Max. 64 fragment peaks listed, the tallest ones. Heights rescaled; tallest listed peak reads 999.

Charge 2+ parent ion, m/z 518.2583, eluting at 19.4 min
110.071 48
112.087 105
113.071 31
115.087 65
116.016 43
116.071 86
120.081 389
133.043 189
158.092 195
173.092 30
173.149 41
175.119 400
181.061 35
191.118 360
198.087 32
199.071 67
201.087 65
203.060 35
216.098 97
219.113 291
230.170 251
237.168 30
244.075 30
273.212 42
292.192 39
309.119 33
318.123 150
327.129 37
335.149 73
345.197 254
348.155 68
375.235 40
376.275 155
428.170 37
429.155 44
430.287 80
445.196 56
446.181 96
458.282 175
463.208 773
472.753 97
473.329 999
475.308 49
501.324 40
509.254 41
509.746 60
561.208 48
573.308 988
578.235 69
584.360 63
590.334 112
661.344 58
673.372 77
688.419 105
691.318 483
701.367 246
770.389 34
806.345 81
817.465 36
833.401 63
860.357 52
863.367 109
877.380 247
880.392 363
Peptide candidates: {"[TMT6plex]-DIDGAC[Carbamidomethyl]R": 0.70, "anything else": 0.30}
Fragment ions: 573.31 b3, 463.21 y4, 691.32 y6, 175.12 y1, 345.20 b1, 230.17 whole tag, 701.37 b5, 158.09 y1-NH3, 133.04 C(cam) immonium, 458.28 b2, 318.12 y2-NH3, 112.09 R-NH3 immonium, 446.18 y4-NH3, 430.29 a2, 673.37 a5, 335.15 y2, 578.24 y5, 509.75 prec-NH3^2+, 445.20 y4-H2O, 561.21 y5-NH3, 509.25 prec-H2O^2+

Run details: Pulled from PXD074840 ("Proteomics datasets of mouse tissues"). Sample source (organism): Mus musculus. Tissue-resolved proteome and N-glycoproteome atlas of adult male and female C57BL/6N mice across many tissues. Each tissue was analysed as a TMT 11-plex set of five males and five females plus a pooled reference. Recorded for this sample: strain: C57BL/6N; sex: male and female mixed in TMT set. The sample was digested using trypsin. Spectra were recorded on Orbitrap Exploris 240 using HCD fragmentation.